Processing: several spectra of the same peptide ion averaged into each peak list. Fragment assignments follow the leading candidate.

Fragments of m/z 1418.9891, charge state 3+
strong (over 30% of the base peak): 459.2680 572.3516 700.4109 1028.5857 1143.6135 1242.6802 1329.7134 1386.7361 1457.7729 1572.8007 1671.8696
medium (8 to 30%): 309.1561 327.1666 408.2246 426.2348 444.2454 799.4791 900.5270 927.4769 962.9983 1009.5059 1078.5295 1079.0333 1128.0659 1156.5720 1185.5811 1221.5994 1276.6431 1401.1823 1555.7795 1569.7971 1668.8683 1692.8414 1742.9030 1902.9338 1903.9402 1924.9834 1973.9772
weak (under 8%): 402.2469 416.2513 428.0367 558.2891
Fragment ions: y(3) 402.2469, y(4) 459.2680, y(5) 572.3516, y(6) 700.4109, y(7) 799.4791, y(8) 900.5270, y(9) 1028.5857, y(10) 1143.6135, y(11) 1242.6802, y(12) 1329.7134, y(13) 1386.7361, y(14) 1457.7729, y(15) 1572.8007, y(16) 1671.8696, y(17) 1742.9030, y(18) 1902.9338, y(19) 1973.9772, y(15)-NH3 1555.7795, y(18) iso1 1903.9402
Likeliest peptide: E[Glu->pyro-Glu]TT[Phospho]PTTVNGGT[Phospho]VHFKGEVVNAAC[Carbamidomethyl]AVDAGSVDQTVQLGQVR
Match probability: 20%
Next best: E[Glu->pyro-Glu]TT[Phospho]PTT[Phospho]VNGGTVHFKGEVVNAAC[Carbamidomethyl]AVDAGSVDQTVQLGQVR - 15%; E[Glu->pyro-Glu]TT[Phospho]PT[Phospho]TVNGGTVHFKGEVVNAAC[Carbamidomethyl]AVDAGSVDQTVQLGQVR - 15%; E[Glu->pyro-Glu]T[Phospho]T[Phospho]PTTVNGGTVHFKGEVVNAAC[Carbamidomethyl]AVDAGSVDQTVQLGQVR - 10%; another sequence or form - 40%
Too few site-determining ions to place the modification firmly.

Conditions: Source organism: Escherichia coli. Tandem mass spectra were obtained by HCD.